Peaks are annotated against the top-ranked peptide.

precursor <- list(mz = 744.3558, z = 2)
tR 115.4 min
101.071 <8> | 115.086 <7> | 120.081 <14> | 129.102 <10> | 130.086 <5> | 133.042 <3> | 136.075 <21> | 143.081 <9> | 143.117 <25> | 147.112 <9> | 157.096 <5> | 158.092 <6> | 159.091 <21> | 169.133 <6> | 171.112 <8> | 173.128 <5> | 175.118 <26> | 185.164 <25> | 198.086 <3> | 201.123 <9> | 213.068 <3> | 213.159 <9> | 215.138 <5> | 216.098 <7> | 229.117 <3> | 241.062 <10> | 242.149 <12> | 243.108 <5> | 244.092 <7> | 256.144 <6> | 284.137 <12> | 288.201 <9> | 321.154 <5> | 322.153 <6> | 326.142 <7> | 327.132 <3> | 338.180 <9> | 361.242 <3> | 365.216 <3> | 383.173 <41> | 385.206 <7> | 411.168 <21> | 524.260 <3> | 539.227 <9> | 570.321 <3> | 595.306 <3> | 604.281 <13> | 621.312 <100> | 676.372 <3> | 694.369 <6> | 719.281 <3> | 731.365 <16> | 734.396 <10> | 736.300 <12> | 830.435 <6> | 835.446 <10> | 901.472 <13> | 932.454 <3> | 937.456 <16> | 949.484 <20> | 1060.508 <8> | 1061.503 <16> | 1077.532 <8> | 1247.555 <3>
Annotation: 621.312 [y4]; 383.173 [a4]; 175.118 [y1]; 143.117 [int. GL-CO]; 159.091 [imm. W]; 136.075 [imm. Y]; 411.168 [b4]; 949.484 [y7]; 604.281 [y4-NH3]; 736.300 [b7-H2O]; 242.149 [int. LQ]; 284.137 [int. PW]; 241.062 [b2]; 734.396 [y5]; 835.446 [y6]; 539.227 [b5]; 338.180 [y2]; 101.071 [imm. Q]; 171.112 [int. GL]; 1060.508 [y8-NH3]; 216.098 [int. NT]; 256.144 [int. PW-CO]; 158.092 [y1-NH3]; 243.108 [int. QN]; 321.154 [y2-NH3]; 215.138 [int. TI]; 932.454 [y7-NH3]; 213.068 [a2]; 524.260 [y3]; 198.086 [int. NT-H2O]
Match: C[Pyro-carbamidomethyl]PGLQNTIPWYR [likely]
Observed mass: 1486.697 Da

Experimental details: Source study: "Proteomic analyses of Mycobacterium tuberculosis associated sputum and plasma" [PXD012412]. Species listed for the study: Mycobacterium tuberculosis and Homo sapiens. Digestion: trypsin. Fragmentation: HCD; instrument: Q Exactive.